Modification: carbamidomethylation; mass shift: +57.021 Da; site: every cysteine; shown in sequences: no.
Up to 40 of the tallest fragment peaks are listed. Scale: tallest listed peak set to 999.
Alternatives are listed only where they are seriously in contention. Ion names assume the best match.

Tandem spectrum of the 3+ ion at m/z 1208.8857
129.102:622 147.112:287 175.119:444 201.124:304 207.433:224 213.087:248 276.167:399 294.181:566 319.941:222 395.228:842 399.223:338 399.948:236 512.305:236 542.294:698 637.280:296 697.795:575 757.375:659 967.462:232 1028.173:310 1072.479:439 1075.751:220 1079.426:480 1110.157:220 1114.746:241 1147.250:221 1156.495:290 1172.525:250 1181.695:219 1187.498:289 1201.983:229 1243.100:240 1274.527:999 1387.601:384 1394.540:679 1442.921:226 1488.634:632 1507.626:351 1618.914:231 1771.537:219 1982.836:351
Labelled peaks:
m/z 129.102: y1-H2O
m/z 147.112: y1
m/z 276.167: y2-H2O
m/z 294.181: y2
m/z 395.228: y3
m/z 542.294: y4
m/z 697.795: b12^2
m/z 757.375: y6
Candidate: EALKDEYDDLSDLTAAQQ(deam)ETLSDWESQFTFK
How sure: 20%
Other contenders: EALKDEYDDLSDLTAAQ(deam)QETLSDWESQFTFK (prob. 20%); EALKDEYDDLSDLTAAQQETLSDWESQFTFK via the M+1 peak (prob. 15%)

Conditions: Source organism: Homo sapiens. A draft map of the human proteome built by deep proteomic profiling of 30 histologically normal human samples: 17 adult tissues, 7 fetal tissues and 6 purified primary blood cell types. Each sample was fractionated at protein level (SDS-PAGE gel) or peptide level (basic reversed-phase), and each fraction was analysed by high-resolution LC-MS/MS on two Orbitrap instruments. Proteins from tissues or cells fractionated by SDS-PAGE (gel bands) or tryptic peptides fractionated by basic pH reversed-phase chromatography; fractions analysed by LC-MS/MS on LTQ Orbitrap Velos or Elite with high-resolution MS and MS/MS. Experimental condition: clinical group: histologically normal; time: adult; material: ovary; extract: basic reversed-phase peptide fractionation; method: basic reversed-phase fractionation, LTQ Orbitrap Elite; fraction: 11. The digestion used trypsin. Peptide fragmentation: HCD.